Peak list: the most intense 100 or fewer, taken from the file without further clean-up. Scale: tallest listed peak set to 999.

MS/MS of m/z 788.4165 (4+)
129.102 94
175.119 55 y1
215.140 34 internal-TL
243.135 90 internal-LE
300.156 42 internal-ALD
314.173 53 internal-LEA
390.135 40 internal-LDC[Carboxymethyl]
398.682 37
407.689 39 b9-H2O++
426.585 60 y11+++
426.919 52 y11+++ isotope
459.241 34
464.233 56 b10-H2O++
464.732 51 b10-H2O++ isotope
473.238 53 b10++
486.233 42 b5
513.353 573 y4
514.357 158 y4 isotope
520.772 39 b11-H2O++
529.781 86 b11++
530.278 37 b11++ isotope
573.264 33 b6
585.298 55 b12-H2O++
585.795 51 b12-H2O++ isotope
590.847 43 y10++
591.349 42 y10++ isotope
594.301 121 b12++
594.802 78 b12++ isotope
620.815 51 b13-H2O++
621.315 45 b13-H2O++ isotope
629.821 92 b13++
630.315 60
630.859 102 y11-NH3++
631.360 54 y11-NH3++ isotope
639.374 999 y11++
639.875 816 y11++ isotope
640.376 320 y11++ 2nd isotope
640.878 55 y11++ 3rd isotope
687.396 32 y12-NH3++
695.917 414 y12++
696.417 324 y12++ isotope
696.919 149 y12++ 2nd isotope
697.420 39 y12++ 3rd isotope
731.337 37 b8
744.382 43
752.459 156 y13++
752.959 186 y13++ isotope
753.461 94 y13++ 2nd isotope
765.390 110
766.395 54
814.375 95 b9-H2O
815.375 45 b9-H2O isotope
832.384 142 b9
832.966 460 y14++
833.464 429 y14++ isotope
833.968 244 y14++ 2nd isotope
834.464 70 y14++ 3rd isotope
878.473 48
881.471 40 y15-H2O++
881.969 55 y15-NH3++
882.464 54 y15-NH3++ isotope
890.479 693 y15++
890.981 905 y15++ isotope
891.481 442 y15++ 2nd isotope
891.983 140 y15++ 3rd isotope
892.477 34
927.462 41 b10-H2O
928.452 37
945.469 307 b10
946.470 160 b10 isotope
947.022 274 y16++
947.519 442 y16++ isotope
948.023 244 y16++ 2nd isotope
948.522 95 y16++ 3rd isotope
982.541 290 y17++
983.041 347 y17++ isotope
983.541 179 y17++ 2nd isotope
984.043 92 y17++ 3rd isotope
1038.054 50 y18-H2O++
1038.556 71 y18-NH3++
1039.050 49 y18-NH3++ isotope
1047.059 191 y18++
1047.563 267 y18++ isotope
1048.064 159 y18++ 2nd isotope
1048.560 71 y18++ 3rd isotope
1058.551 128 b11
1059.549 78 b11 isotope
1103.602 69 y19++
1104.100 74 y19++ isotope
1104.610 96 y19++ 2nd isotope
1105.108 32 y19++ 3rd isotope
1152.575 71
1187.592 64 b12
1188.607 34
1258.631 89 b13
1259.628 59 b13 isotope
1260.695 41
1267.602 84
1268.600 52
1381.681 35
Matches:
  KDGNASGTTLLEALDC[Carboxymethyl]ILPPTRPTDKPLR | 0.99
Formula: C135H228N38O46S; Monoisotopic mass: 3149.6391 Da; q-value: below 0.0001; Residues whose order the peaks leave open: K1-A5, G7-T8, P20-D25, K26-L28

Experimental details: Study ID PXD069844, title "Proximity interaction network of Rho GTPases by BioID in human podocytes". The sample was prepared from Homo sapiens. Conditions of this sample: material: immortalized podocytes, streptavidin pulldown. The proteins were cleaved with trypsin. Tandem mass spectra were obtained on Orbitrap Fusion.